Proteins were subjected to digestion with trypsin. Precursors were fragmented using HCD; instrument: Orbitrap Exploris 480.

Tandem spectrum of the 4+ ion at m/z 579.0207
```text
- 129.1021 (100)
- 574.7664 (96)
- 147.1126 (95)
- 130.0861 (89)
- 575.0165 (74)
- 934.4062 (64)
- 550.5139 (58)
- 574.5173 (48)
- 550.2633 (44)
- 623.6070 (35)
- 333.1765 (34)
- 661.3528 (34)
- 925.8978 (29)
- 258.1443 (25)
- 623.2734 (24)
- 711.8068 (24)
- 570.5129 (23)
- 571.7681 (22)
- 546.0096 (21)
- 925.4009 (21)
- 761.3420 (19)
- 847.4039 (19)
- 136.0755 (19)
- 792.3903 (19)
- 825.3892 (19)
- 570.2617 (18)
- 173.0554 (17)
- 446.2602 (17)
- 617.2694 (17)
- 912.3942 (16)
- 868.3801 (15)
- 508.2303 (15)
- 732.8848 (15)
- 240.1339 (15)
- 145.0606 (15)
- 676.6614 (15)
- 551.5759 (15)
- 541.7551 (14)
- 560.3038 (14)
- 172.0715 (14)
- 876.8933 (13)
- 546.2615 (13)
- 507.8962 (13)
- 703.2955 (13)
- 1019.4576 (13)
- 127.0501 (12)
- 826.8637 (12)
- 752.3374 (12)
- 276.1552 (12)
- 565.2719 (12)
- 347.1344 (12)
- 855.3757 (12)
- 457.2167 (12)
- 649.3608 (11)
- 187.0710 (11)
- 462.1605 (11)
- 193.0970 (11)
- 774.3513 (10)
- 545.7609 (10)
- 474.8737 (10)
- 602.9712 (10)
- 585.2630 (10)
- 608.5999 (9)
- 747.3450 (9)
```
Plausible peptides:
1) DGNGYISAAELRHVMTNLGEK plus a calcium ion in place of two protons (+37.947 Da), site not determined	good, 90%
Peak assignments:
- 147.1126: y1
- 276.1552: y2
- 333.1765: y3
- 446.2602: y4
- 560.3038: y5
- 661.3528: y6
- 792.3903: y7
- 649.3608: y11++
- 847.4039: y15++
- 565.2719: y15+++
- 602.9712: y16+++
- 550.2633: y20++++
- 173.0554: b2
- 711.8068: b13++
- 474.8737: b13+++
- 761.3420: b14++
- 507.8962: b14+++
- 826.8637: b15++
- 551.5759: b15+++
- 585.2630: b16+++
- 934.4062: b17++
- 623.2734: b17+++
- 1019.4576: b19++
- 129.1021: y1-H2O
- 130.0861: y1-NH3
- 258.1443: y2-H2O
- 703.2955: b13-NH3++
- 752.3374: b14-H2O++
- 868.3801: b16-H2O++
- 925.4009: b17-H2O++
- 925.8978: b17-NH3++
- 145.0606: a2
- 574.5173: precursor-H2O++++
- 574.7664: precursor-NH3++++
- 172.0715: GN internal
- 187.0710: GE internal
- 136.0755: immonium Y
- 508.2303: b14+++ M+1
- 550.5139: y20++++ M+1
- 575.0165: precursor-NH3++++ M+1
- 623.6070: b17+++ M+1